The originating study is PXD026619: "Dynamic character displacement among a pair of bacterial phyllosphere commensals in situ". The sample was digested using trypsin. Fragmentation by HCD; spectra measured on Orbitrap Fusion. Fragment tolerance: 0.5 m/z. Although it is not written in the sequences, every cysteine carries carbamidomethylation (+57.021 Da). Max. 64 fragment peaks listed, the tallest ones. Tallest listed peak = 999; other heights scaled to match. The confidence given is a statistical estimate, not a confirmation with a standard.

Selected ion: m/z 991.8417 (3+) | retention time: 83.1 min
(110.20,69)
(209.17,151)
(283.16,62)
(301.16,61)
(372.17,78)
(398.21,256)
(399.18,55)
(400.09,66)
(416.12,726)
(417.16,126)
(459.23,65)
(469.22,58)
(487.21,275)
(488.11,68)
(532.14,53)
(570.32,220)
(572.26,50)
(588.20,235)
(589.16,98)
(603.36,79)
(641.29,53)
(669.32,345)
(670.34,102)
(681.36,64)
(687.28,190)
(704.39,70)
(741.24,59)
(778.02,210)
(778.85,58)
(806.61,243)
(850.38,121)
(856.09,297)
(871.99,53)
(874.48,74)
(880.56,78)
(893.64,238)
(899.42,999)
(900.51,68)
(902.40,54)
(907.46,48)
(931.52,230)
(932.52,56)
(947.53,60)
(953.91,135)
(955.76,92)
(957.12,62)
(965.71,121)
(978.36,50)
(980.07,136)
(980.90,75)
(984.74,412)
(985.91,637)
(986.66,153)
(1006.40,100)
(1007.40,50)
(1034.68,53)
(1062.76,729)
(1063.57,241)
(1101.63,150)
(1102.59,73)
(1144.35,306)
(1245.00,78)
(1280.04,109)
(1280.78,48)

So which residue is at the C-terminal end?
R, arginine.

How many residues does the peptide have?
The peptide is 30 residues long.

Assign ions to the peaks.
603.36 y6
704.39 y7 +T
874.48 y9 +GL
931.52 y10 +G
1101.63 y12 +GL
778.02 y16++
806.61 y17++ +G
856.09 y18++ +V
984.74 y21++ +GAE
1062.76 y23++ +GV
1144.35 y24++ +Y
1280.04 y27++ +ATV
899.42 y28+++ +H
416.12 b3 +DYH
487.21 b4 +A
588.20 b5 +T
687.28 b6 +V
850.38 b7 +Y
907.46 b8 +G
1006.40 b9 +V
880.56 b17++
965.71 b19++ +IG
398.21 b3-H2O
469.22 b4-H2O
570.32 b5-H2O
669.32 b6-H2O
459.23 a4
985.91 p-H2O+++
110.20 imm H
399.18 b3-H2O M+1
417.16 b3 M+1
488.11 b4 M+1
589.16 b5 M+1
670.34 b6-H2O M+1
932.52 y10 M+1
1007.40 b9 M+1
1102.59 y12 M+1

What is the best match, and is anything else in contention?
DYHATVYGVGAEVGPKDIGLGGLTGNSGLR
Probability: 99%

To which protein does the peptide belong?
Opacity protein (N4G62_08545, A0ABU5LQ67, Sphingomonas sanguinis), residues 160 to 189.

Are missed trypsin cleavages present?
1 found, after K16.

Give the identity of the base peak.
The ion at m/z 899.42 is y28+++, corresponding to the last 28 residues (HATVYGVGAEVGPKDIGLGGLTGNSGLR), charge 3+.

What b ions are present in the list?
b3, b4, b5, b6, b7, b8, b9, b17 and b19.